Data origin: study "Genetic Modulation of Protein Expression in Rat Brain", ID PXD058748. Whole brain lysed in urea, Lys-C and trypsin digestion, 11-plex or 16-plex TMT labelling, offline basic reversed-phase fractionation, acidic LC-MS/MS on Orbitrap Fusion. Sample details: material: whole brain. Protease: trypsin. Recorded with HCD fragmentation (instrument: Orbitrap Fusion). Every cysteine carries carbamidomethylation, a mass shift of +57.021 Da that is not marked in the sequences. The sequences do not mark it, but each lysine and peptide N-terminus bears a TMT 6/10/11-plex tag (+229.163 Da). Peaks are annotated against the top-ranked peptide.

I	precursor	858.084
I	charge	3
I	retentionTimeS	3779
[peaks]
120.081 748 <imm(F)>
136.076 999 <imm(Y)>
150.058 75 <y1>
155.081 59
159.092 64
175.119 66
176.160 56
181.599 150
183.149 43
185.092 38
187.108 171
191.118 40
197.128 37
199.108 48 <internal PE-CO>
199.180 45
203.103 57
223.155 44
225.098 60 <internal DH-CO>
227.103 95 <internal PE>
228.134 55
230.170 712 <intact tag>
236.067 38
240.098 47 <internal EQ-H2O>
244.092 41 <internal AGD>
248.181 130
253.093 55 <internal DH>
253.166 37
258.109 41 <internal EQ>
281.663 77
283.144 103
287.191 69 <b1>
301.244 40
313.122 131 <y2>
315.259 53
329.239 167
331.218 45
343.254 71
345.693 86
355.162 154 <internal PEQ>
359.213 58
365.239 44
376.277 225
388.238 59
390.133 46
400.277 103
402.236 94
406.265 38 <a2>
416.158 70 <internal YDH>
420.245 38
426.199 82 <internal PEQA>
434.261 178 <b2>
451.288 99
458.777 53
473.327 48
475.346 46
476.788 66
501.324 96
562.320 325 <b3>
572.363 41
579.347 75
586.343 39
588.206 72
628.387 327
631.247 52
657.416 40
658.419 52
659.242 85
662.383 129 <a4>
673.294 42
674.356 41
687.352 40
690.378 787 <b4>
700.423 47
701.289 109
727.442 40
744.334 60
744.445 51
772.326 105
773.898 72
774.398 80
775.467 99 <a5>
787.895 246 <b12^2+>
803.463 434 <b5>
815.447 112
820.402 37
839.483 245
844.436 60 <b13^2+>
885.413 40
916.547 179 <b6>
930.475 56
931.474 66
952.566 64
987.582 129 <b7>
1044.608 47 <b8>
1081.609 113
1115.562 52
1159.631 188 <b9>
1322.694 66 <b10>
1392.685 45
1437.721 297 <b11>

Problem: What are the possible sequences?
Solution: GFQQILAGDYDHLPEQAFYM [0.99]

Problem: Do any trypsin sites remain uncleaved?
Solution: Zero.

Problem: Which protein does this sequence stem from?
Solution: ATP synthase F(1) complex catalytic subunit beta, mitochondrial (Atp5f1b, P10719), residues 490 to 509; it is shared, with other genes numbering 1.